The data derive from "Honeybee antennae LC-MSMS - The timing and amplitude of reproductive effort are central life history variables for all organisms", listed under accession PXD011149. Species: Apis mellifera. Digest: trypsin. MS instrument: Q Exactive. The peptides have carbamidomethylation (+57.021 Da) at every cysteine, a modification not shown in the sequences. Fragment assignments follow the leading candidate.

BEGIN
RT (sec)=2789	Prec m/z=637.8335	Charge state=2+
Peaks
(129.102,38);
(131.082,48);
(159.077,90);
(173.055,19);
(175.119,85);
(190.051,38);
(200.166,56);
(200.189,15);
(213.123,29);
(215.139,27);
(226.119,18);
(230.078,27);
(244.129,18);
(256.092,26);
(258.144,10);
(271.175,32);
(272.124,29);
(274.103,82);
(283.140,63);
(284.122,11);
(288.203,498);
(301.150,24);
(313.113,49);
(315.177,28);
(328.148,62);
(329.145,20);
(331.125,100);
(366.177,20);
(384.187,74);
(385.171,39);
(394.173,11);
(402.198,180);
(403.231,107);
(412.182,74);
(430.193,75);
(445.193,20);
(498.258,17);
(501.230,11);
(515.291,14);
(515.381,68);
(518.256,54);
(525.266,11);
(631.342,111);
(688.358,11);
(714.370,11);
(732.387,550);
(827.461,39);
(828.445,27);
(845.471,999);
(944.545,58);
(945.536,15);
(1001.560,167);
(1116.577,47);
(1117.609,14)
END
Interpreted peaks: 131.082 -> a2; 159.077 -> b2; 173.055 -> internal GD; 175.119 -> y1; 215.139 -> internal IT; 230.078 -> internal GDG; 256.092 -> b3-H2O; 271.175 -> y2-NH3; 272.124 -> internal DGV; 274.103 -> b3; 288.203 -> y2; 313.113 -> b4-H2O; 329.145 -> internal GDGV; 331.125 -> b4; 402.198 -> a5; 403.231 -> y3; 412.182 -> b5-H2O; 430.193 -> b5; 445.193 -> internal TIDD; 501.230 -> y4-NH3; 518.256 -> y4; 525.266 -> b6-H2O; 631.342 -> y5; 714.370 -> y6-H2O; 732.387 -> y6; 827.461 -> y7-H2O; 828.445 -> y7-NH3; 845.471 -> y7; 944.545 -> y8; 1001.560 -> y9
Ranked matches:
1. TGDGVITIDDLR (confidence 99%)
Chemical formula: C53H91N15O21; Theoretical neutral mass: 1273.6514 Da; Mass error: +0.8 ppm; Explained intensity: 83%; Bonds covered: 10 of 11; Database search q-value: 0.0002; Taxon: Apis mellifera; Observed mass: 1273.652 Da; Stretches of unproven order: T1-G2